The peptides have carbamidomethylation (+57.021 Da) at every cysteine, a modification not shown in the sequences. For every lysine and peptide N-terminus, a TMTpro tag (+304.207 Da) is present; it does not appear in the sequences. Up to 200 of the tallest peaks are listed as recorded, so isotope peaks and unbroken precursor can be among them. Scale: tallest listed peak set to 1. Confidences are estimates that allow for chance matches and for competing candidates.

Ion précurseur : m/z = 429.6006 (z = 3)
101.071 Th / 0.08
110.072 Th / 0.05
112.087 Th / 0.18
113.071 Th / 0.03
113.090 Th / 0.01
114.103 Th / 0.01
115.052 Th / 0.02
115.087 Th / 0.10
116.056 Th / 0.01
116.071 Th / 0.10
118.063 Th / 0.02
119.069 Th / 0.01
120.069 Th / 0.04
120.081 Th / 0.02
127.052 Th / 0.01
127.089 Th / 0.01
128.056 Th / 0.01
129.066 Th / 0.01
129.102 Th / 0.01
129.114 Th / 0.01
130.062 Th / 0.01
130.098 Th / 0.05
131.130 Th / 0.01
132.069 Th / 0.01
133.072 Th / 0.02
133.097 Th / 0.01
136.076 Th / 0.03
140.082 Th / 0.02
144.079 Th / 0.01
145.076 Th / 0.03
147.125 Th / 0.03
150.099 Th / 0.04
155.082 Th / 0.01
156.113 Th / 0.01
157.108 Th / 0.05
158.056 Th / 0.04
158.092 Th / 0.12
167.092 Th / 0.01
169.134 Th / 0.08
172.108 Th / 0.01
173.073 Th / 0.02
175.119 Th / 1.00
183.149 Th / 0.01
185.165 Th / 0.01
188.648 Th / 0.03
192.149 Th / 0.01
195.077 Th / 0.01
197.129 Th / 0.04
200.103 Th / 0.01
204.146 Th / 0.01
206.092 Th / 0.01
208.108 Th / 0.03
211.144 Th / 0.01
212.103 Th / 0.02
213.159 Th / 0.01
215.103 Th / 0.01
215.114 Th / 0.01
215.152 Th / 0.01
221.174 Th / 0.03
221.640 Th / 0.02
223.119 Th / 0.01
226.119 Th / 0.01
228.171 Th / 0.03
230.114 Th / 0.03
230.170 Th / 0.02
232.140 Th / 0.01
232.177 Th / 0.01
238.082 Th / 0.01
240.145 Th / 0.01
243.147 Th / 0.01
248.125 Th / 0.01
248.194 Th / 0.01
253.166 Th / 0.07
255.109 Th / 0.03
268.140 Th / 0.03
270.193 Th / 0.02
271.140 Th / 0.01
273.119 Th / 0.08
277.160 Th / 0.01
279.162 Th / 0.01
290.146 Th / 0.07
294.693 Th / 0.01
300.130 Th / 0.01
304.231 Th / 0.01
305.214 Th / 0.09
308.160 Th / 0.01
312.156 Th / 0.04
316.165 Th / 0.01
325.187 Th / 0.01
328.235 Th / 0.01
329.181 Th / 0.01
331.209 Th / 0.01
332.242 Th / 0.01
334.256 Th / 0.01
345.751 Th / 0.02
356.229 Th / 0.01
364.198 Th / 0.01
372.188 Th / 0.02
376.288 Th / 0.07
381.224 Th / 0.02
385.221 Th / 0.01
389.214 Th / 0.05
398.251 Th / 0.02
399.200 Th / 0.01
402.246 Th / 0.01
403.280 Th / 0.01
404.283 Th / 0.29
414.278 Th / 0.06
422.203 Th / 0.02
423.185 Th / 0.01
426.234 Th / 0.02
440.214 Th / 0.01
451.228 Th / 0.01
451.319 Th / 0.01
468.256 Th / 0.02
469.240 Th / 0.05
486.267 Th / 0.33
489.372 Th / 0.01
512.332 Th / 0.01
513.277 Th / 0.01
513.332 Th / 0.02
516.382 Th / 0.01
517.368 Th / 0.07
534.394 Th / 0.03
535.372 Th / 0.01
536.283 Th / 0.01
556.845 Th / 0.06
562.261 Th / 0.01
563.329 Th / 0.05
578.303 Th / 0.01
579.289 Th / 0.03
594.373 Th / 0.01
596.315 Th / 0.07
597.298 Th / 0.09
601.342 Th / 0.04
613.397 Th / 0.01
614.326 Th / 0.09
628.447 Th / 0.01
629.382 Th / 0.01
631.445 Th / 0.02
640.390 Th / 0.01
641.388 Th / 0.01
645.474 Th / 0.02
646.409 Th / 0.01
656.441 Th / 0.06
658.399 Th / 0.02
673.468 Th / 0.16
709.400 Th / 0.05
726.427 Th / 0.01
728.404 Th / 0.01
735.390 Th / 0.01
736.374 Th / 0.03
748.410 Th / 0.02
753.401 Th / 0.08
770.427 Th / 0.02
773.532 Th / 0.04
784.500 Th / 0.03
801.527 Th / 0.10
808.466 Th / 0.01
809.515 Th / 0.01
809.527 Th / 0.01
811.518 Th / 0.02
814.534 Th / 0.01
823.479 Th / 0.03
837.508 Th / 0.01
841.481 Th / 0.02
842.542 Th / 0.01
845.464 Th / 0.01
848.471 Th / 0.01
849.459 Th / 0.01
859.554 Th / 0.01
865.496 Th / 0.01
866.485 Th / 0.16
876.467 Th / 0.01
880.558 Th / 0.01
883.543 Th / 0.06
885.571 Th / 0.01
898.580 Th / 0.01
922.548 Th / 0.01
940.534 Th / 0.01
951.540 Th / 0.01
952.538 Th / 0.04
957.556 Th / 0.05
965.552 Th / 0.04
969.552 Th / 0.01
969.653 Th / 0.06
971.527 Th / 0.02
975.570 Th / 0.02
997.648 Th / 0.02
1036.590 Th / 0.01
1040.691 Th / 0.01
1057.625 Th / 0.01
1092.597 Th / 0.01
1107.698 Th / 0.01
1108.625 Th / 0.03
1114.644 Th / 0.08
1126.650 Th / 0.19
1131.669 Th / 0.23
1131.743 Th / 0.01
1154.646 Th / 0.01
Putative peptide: VLRQPVDR (99%)
PTMs: only the fixed ones; Elemental formula: C50[13C]7H100N16[15N]2O15; Precursor mass error: +0.7 ppm; Bonds covered: 7 of 7; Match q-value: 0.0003; Taxon: Homo sapiens
Peak annotations:
* 101.071 = immonium Q
* 112.087 = immonium R-NH3
* 113.090 = immonium R-NH3 iso1
* 129.114 = immonium R
* 157.108 = y1-H2O
* 158.092 = y1-NH3
* 169.134 = internal PV-CO
* 175.119 = y1
* 197.129 = internal PV
* 215.103 = internal VD
* 226.119 = internal QP
* 270.193 = internal LR
* 273.119 = y2-NH3
* 290.146 = y2
* 305.214 = cleaved tag
* 312.156 = internal PVD
* 325.187 = internal QPV
* 328.235 = b3-H2O(2+)
* 372.188 = y3-NH3
* 376.288 = a1
* 389.214 = y3
* 398.251 = internal LRQ
* 404.283 = b1
* 440.214 = internal QPVD
* 468.256 = y4-H2O
* 469.240 = y4-NH3
* 486.267 = y4
* 489.372 = a2
* 517.368 = b2
* 556.845 = b7(2+)
* 596.315 = y5-H2O
* 597.298 = y5-NH3
* 614.326 = y5
* 645.474 = a3
* 656.441 = b3-NH3
* 673.468 = b3
* 753.401 = y6-NH3
* 770.427 = y6
* 773.532 = a4
* 784.500 = b4-NH3
* 801.527 = b4
* 865.496 = y7-H2O
* 866.485 = y7-NH3
* 898.580 = b5
* 969.653 = a6
* 997.648 = b6

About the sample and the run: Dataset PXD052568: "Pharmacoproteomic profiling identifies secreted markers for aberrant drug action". The sample was sourced from Homo sapiens. Digestion: trypsin.